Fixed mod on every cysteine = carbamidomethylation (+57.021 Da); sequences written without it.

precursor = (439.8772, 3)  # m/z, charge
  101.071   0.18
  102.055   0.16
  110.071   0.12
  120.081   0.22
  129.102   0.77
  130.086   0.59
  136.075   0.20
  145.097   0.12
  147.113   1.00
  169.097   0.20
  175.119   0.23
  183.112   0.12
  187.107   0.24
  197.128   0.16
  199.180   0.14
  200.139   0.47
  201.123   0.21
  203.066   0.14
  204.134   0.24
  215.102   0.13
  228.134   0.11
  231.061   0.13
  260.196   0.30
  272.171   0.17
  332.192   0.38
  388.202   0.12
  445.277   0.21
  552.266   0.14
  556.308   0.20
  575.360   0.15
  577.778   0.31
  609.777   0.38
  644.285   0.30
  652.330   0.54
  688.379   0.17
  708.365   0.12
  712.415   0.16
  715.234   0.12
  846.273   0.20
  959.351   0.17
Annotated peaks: 147.113 y_1, 260.196 y_2, 575.360 y_5, 712.415 y_6, 552.266 y_9^2+, 609.777 y_10^2+, 215.102 b_2, 129.102 y_1-18, 130.086 y_1-17, 577.778 y_10-64^2+, 187.107 a_2, 102.055 E immonium, 110.071 H immonium
Leading candidate: VDDEM[Oxidation]HAMLIK [0.99]
Mods: oxidation on M5; Molecular formula: C55H92N14O19S2; Precursor mass error: -0.5 ppm; Share of listed intensity explained: 44%; Observed mass: 1316.610 Da; Order not fixed by the main ion series: D3-M5, A7-L9

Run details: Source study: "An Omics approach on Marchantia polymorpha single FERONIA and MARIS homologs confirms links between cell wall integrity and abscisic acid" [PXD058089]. Species sampled: Marchantia polymorpha. Recorded for this sample: run type: fraction series; material: thallus with rhizoids; pooled conditions: Tak-1, Tak-2, Mpfer-1, Mpmri-1; extract: strong cation exchange fractionation; fraction: SCX fraction 6. Proteolysis: trypsin. MS instrument: Q Exactive Plus | fragmentation: HCD.